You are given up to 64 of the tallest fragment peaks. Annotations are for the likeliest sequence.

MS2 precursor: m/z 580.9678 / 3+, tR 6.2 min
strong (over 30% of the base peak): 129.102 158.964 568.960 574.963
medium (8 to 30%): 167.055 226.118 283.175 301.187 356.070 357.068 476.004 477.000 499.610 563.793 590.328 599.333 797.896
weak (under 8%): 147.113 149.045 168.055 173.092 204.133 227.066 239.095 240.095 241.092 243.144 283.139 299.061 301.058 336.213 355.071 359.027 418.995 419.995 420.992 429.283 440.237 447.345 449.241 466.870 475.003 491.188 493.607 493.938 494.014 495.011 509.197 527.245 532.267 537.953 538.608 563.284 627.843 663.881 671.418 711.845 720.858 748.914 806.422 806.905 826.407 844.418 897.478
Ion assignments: y1 +K at 147.11 | y2 +G at 204.13 | y3 +P at 301.19 | y4 +K at 429.28 | y6 +NK at 671.42 | y6++ at 336.21 | y11++ at 599.33 | y14++ +GNK at 748.91 | y14+++ at 499.61 | y15++ +D at 806.42 | y15+++ at 537.95 | b8 at 826.41 | b13++ at 720.86 | b15++ +PG at 797.90 | y1-H2O at 129.10 | y3-H2O at 283.18 | y8-H2O at 897.48 | y8-H2O++ at 449.24 | y11-H2O++ at 590.33 | b2-H2O at 227.07 | b13-H2O++ at 711.85 | parent-H2O+++ at 574.96 | int(PGKED) at 527.25
Sequence: EDGNKPGKEDNKKPGK
Assignment confidence: high, 85%
Close rivals: EDNKKPGKEDGNKPGK - very low, 15%
PTMs: none
Calculated mass: 1739.8802 Da
Share of listed intensity explained: 51%
Bond coverage: 9 of 15
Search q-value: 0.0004
Species: Staphylococcus aureus
Precursor neutral mass: 1739.882 Da

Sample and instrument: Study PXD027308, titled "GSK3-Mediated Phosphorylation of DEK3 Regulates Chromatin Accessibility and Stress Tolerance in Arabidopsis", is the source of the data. The analysed material came from Arabidopsis thaliana. The sample: material: seedling nuclei; time: 10 days old; genotype: DEK3 T313A-GFP (phospho-null); treatment: GFP immunoprecipitation; extract: anti-GFP pull-down of cross-linked nuclear extract. For digestion, trypsin was used. The mass spectrometer used was Q Exactive, with HCD as the fragmentation method.